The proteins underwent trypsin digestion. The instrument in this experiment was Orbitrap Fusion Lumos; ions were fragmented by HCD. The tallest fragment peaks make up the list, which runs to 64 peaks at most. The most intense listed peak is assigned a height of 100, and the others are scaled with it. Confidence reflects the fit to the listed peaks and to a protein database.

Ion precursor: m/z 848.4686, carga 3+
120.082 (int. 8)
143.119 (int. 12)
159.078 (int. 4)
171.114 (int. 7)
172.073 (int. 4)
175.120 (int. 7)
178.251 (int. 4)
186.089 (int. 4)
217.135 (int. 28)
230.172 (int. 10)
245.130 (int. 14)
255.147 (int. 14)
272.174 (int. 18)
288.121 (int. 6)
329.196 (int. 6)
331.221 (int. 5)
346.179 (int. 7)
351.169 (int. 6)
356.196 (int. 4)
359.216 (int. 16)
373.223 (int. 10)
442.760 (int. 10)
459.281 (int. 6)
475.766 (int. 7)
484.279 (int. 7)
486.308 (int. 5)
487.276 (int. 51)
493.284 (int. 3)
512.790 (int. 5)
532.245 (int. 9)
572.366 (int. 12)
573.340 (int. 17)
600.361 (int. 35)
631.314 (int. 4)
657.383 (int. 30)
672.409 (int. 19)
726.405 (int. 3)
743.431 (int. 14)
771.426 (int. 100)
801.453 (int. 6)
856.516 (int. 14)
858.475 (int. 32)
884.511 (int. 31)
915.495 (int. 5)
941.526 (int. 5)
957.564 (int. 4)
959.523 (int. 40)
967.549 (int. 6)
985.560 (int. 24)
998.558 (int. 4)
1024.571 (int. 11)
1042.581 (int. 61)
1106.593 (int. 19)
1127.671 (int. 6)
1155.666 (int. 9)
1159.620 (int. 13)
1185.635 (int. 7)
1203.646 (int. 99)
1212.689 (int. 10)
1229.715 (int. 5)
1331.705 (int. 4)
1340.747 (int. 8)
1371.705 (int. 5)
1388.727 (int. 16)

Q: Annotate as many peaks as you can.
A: 175.12 is y1; 272.17 is y2; 373.22 is y3; 486.31 is y4; 573.34 is y5; 672.41 is y6; 801.45 is y7; 858.48 is y8; 959.52 is y9; 1106.59 is y10; 1203.65 is y11; 1331.71 is y12; 1388.73 is y13; 359.22 is b1; 487.28 is b2; 600.36 is b3; 657.38 is b4; 771.43 is b5; 884.51 is b6; 985.56 is b7; 1042.58 is b8; 1155.67 is b9; 1212.69 is b10; 1340.75 is b11; 255.15 is y2-NH3; 356.20 is y3-NH3; 1185.64 is y11-H2O; 1371.71 is y13-NH3; 967.55 is b7-H2O; 1024.57 is b8-H2O; 331.22 is a1; 459.28 is a2; 572.37 is a3; 743.43 is a5; 856.52 is a6; 957.56 is a7; 1127.67 is a9; 143.12 is int(IG-CO); 159.08 is int(TG); 171.11 is int(IG); 172.07 is int(GN); 186.09 is int(GQ); 217.14 is int(PF-CO); 245.13 is int(PF); 288.12 is int(TGE); 346.18 is int(PFT); 532.25 is int(PFTGE); 631.31 is int(PFTGEV); 120.08 is imm(F); 230.17 is whole tag

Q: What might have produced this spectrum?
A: (+229.16)-EQIGNLTGIGQPFTGEVSLTPR [firm, 99%]

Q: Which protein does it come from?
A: ATPase AAA-2 domain protein (Dhaf_0389, B8G1T3), residues 61 to 82.

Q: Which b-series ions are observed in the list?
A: b1, b2, b3, b4, b5, b6, b7, b8, b9, b10 and b11.